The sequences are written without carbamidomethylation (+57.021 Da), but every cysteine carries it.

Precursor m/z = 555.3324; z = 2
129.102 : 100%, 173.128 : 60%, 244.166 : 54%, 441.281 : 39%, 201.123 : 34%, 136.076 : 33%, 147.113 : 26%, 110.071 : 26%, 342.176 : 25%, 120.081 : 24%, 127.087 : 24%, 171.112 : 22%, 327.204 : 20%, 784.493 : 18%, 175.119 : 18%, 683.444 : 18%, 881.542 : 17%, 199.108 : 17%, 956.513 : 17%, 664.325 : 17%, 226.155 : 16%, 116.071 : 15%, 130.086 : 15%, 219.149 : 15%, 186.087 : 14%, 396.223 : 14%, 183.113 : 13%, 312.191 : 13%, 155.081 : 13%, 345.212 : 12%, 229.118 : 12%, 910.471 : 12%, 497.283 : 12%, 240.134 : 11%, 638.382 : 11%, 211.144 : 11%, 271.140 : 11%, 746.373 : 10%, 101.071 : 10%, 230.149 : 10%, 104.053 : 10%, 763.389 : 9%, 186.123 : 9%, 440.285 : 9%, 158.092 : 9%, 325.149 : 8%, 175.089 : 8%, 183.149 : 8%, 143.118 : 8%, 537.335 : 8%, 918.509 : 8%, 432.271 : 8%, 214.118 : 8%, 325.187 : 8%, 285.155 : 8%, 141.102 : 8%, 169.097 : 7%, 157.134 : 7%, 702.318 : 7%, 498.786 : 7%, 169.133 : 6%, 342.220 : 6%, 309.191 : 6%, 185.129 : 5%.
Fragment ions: 147.113 -> y1 | 244.166 -> y2 | 345.212 -> y3 | 683.444 -> y6 | 342.220 -> y6(2+) | 784.493 -> y7 | 881.542 -> y8 | 441.281 -> y8(2+) | 498.786 -> y9(2+) | 229.118 -> b2 | 129.102 -> y1-H2O | 130.086 -> y1-NH3 | 226.155 -> y2-H2O | 327.204 -> y3-H2O | 440.285 -> y4-H2O | 537.335 -> y5-H2O | 432.271 -> y8-H2O(2+) | 201.123 -> a2 | 312.191 -> int PIT | 638.382 -> int PTKPIT
Likeliest peptide: IDPTKPITPK
Match confidence: confident, 99%
Formula: C51H88N12O15; Monoisotopic mass: 1108.6492 Da; Precursor error: +0.9 ppm; Intensity explained: 43%; Cleavages seen: 7 of 9; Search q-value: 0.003; Residues whose order the peaks leave open: K5-I7

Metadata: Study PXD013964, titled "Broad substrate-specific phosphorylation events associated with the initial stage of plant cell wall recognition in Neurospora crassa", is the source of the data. The sample derives from Neurospora crassa. The proteins were cleaved with trypsin. The instrument used was Q Exactive.